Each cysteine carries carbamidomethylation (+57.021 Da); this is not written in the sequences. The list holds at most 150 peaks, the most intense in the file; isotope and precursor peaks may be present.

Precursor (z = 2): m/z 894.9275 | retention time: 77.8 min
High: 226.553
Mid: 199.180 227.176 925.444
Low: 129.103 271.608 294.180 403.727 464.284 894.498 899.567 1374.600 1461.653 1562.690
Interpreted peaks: y8 = 925.444, a2 = 199.180, b2 = 227.176, y14 = 1562.690, y13 = 1461.653, y2 = 294.180, y1-18 = 129.103, y12 = 1374.600, y4 = 464.284
Peptide call: ILTSGDNYNTMDGLFK
Est. probability: 90%
PTMs: none; Theoretical neutral mass: 1787.8400 Da; Taxon: Fervidobacterium changbaicum; Stretches of unproven order: G5-Y8, N9-D12, G13-L14, F15-K16

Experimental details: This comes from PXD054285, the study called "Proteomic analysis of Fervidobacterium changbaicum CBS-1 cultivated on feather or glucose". Material from Fervidobacterium changbaicum was analysed. Experimental condition: strain: CBS-1; genome: CP026721. Proteolysis was carried out with trypsin. Instrument: Orbitrap Exploris 480.